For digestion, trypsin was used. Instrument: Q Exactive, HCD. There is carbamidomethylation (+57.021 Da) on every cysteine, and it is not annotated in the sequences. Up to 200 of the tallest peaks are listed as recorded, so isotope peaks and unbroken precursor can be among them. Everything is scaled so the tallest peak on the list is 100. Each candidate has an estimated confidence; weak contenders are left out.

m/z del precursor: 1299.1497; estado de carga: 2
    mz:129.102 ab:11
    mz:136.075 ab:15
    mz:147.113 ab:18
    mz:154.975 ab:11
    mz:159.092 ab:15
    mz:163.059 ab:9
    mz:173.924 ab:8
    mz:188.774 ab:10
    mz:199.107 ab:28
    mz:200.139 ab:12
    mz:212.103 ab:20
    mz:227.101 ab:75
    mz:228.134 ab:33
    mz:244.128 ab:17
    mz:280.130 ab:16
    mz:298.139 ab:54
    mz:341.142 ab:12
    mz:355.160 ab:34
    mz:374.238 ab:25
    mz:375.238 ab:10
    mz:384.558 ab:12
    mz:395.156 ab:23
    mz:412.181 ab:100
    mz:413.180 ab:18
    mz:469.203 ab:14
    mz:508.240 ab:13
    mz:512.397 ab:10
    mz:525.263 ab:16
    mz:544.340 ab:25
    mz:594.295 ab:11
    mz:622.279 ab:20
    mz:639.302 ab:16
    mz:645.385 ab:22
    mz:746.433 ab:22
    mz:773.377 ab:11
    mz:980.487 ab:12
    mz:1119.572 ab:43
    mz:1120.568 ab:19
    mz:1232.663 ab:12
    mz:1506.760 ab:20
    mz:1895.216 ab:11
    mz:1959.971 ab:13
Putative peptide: INPEANPEQVCLLGCGVTTGLGAVK
Match probability: 90%
Modified residues: only the fixed ones
Chemical formula: C110H185N31O37S2
Mass error: -5.4 ppm
Matched intensity: 63%
Measured neutral mass: 2596.285 Da
Order not shown by the fragments: I1-N2, P3-A5, P7-L12, G14-V17, G20-L21, G22-V24
Matched peaks: y1-H2O = 129.10; y1 = 147.11; a2 = 200.14; b2 = 228.13; internal PEA-H2O = 280.13; internal PEA = 298.14; internal NPE = 341.14; internal PEQ = 355.16; y4 = 374.24; y4 isotope = 375.24; internal NPEA = 412.18; internal NPEA isotope = 413.18; internal NPEQ = 469.20; b5-NH3 = 508.24; b5 = 525.26; y6 = 544.34; b6-NH3 = 622.28; b6 = 639.30; y7 = 645.39; y8 = 746.43; y12 = 1119.57; y12 isotope = 1120.57; y13 = 1232.66